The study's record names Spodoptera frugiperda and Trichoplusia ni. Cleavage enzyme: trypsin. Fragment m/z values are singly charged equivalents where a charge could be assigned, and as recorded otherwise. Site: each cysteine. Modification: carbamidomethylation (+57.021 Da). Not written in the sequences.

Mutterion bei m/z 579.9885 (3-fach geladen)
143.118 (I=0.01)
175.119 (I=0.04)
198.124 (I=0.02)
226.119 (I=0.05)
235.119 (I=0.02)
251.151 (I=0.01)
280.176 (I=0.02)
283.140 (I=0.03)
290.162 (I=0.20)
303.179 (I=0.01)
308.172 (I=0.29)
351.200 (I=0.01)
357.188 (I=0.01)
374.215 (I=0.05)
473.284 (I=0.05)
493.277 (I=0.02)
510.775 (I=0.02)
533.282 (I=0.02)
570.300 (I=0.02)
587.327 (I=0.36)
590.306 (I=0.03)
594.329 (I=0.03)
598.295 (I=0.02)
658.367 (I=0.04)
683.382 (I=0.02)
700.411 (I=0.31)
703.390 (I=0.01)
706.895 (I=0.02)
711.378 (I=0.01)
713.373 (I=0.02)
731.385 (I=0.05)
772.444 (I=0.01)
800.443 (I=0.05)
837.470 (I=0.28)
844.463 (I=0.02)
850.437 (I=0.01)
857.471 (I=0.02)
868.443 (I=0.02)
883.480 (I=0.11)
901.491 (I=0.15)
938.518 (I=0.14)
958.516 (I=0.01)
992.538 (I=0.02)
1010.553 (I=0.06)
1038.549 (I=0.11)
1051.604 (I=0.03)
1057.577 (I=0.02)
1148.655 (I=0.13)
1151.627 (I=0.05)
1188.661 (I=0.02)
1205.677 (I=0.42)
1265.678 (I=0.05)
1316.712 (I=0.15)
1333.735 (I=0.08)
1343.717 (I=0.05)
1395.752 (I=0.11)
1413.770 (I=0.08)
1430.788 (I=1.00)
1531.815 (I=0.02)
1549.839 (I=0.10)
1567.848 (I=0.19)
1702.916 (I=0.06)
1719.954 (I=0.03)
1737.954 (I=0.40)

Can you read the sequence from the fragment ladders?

Precursor m/z 579.9885 at 3+ works out to 1736.944 Da neutral mass.

Reading from the C-terminal end, the y series starts at water plus a proton (19.018):
y1 175.119: +156.101 = R
y2 303.179: +128.060 = Q
y3 374.215: +71.036 = A
y4 473.284: +99.069 = V
y5 587.327: +114.043 = N
y6 700.411: +113.084 = L/I
y7 837.470: +137.059 = H
y8 938.518: +101.048 = T
y9 1051.604: +113.086 = L/I
y10 1148.655: +97.051 = P
y11 1205.677: +57.022 = G
y12 1333.735: +128.058 = Q
y13 1430.788: +97.053 = P
y14 1567.848: +137.060 = H
The whole peptide (MH+) lies 170.10 above the last y ion, matching a gap that could be A + V, or G + L/I

b fragments, read from the N-terminus, starting with one proton (1.007):
b? 308.172: +307.165 = an unassigned stretch
b? 533.282: +225.110 = a gap that could be P + Q
b? 590.306: +57.024 = G
b? 800.443: +210.137 = a gap that could be L/I + P
b? 901.491: +101.048 = T
b? 1038.549: +137.058 = H
b? 1151.627: +113.078 = L/I
b? 1265.678: +114.051 = N

Partial sequence: [170.10 Da]HPQGPLTHLNVAQR. Leu and Ile weigh the same, so both are written L.

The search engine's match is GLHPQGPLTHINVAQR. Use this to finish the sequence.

GL weighs 170.106, for the gap of 170.10.
Calculated mass 1736.943 Da; observed 1736.944 Da.

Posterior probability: 99%
Annotation: a2 143.12 | y1 175.12 | PQ-CO internal 198.12 | PQ internal 226.12 | HP internal 235.12 | LH internal 251.15 | a3 280.18 | PQG internal 283.14 | b3-H2O 290.16 | y2 303.18 | b3 308.17 | y3-NH3 357.19 | y3 374.22 | y4 473.28 | PQGPL internal 493.28 | b10-H2O(2+) 510.78 | b5 533.28 | y5-NH3 570.30 | y5 587.33 | b6 590.31 | PQGPLT internal 594.33 | y12-H2O(2+) 658.37 | y6-NH3 683.38 | y6 700.41 | y13-H2O(2+) 706.90 | a8 772.44 | b8 800.44 | y7 837.47 | b9-H2O 883.48 | b9 901.49 | y8 938.52 | a10 1010.55 | b10 1038.55 | y9 1051.60 | y10 1148.66 | b11 1151.63 | y11-NH3 1188.66 | y11 1205.68 | b12 1265.68 | y12-NH3 1316.71 | y12 1333.74 | y13-NH3 1413.77 | y13 1430.79 | y14-H2O 1549.84 | y14 1567.85 | precursor 1737.95